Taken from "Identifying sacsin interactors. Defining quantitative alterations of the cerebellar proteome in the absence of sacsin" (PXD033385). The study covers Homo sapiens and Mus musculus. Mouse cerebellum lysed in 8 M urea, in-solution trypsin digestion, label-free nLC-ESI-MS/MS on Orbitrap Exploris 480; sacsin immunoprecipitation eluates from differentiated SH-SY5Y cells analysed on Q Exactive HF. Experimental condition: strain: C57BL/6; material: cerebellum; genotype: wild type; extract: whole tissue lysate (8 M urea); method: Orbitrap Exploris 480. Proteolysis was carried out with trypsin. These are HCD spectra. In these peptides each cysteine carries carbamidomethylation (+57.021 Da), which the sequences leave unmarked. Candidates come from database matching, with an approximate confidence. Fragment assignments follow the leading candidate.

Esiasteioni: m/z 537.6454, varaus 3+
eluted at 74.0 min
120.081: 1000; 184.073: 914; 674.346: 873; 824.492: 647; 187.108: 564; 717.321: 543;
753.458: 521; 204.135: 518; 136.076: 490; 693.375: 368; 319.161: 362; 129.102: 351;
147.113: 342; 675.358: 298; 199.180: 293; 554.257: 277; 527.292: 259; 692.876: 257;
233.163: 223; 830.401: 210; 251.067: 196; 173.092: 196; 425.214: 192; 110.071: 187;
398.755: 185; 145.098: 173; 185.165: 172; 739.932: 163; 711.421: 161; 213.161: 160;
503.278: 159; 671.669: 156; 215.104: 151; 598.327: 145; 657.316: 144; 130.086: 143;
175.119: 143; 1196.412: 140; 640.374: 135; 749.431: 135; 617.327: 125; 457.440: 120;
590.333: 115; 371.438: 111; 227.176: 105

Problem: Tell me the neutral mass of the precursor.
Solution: By the relation M = (m/z − 1.00728) × 3, M is 1609.914 Da.

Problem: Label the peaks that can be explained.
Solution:
y1-H2O: 129.102
y1-NH3: 130.086
y1: 147.113
y2-NH3: 187.108
a2: 199.180
y2: 204.135
b2: 227.176
y3: 319.161
y5: 503.278
y6: 617.327
y7-NH3: 657.316
y7: 674.346
y14(2+): 692.876
y14(2+)+i: 693.375
y15(2+): 749.431
b7: 753.458
b8: 824.492

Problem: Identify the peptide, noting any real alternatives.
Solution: {"LLGRVVDALGNAIDGK": "99%"}